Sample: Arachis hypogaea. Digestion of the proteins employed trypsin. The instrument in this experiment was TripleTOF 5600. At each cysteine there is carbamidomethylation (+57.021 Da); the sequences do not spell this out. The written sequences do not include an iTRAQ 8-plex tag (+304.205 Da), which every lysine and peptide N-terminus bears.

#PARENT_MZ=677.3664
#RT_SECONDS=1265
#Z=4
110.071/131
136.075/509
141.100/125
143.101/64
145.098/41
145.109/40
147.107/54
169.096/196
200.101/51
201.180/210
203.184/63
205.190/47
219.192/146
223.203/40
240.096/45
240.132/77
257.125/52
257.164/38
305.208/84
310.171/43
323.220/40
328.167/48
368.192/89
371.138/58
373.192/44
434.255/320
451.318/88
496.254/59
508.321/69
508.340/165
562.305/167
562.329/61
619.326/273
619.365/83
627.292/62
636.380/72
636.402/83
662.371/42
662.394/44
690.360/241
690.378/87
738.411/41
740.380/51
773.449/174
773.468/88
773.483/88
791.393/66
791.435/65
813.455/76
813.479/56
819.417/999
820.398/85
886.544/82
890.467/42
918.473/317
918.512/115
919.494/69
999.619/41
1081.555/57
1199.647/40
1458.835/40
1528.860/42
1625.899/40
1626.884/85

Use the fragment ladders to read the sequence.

For the precursor at m/z 677.3664 in charge state 4+, the neutral mass is 2705.436 Da.

Stepping through the y ions from the C-terminus, beginning from water plus a proton (19.018):
y1 451.318: +432.300 = K(+304.21)
y2 508.340: +57.022 = G
y3 636.402: +128.062 = Q
y4 773.449: +137.047 = H
y5 886.544: +113.095 = L/I
y6 999.619: +113.075 = L/I
y(n) 1528.860: +529.241 = a stretch that the mass alone does not identify
y(n) 1625.899: +97.039 = P
How far from the last y ion to MH+? 1080.54 = a stretch that the mass alone does not identify

Series: b; read from: N-terminus; start: a proton (1.007):
b1 434.255: +433.248 = E with the terminal +304.21
b2 562.305: +128.050 = Q
b3 619.326: +57.021 = G
b4 690.378: +71.052 = A
b5 819.417: +129.039 = E
b6 918.473: +99.056 = V
b7 1081.555: +163.082 = Y

Reading, N- to C-terminus: EQGAEVYP<gap 529.241>LLHQGK (unresolved stretches are given as masses). Each L may be isoleucine.

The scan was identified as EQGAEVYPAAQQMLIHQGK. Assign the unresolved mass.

AAQQM accounts for the 529.241 gap (calc. 529.232).
The whole peptide comes to 2705.442 Da, against 2705.436 measured.

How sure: 0.99
Peaks accounted for: b5 (819.417), imm Y (136.075), b1 (434.255), b6 (918.473), b3 (619.326), internal-PA (169.096), y4 (773.449), b2 (562.305), y2 (508.340), imm H (110.071), internal-PAAQ (368.192), y1 (451.318), b4 (690.378), y3-NH3 (619.365), y3 (636.402), y5 (886.544), internal-PAA (240.132), y12++ (813.455), internal-PAAQQM (627.292), internal-PAAQQ (496.254), b7 (1081.555), internal-QQ (257.125), internal-AQ (200.101), internal-QML (373.192), y11 (1528.860), y6 (999.619), y12 (1625.899)